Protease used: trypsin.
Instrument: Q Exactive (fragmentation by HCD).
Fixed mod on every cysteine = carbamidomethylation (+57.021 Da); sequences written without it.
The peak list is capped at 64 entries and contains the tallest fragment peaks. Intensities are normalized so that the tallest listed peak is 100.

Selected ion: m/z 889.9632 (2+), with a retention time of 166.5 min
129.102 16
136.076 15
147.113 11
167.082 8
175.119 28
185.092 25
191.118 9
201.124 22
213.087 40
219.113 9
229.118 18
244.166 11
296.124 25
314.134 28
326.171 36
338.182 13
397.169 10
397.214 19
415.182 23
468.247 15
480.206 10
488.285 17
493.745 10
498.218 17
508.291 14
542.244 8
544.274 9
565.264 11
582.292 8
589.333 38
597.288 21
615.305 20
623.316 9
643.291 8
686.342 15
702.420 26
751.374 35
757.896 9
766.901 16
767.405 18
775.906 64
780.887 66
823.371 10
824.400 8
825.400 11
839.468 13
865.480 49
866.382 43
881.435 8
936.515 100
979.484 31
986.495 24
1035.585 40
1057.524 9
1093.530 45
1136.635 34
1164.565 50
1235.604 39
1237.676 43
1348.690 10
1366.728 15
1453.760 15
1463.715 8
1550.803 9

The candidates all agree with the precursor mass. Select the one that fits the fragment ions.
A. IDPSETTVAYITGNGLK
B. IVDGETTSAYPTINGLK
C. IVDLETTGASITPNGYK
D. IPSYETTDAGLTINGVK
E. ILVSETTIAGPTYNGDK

Choice A (IDPSETTVAYITGNGLK).

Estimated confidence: 0.99
Labelled peaks: 129.102 = y1-H2O; 136.076 = Imm-Y; 147.113 = y1; 167.082 = internal PS-H2O; 185.092 = internal PS; 201.124 = a2; 213.087 = internal DP; 229.118 = b2; 296.124 = internal PSE-H2O; 314.134 = internal PSE; 326.171 = b3; 415.182 = internal PSET; 488.285 = y5; 542.244 = b5; 589.333 = y6; 643.291 = b6; 702.420 = y7; 766.901 = y15-H2O^2; 767.405 = y15-NH3^2; 775.906 = y15^2; 825.400 = b8-H2O; 865.480 = y8; 881.435 = prec-NH3^2; 936.515 = y9; 1035.585 = y10; 1136.635 = y11; 1237.676 = y12; 1366.728 = y13; 1453.760 = y14; 1550.803 = y15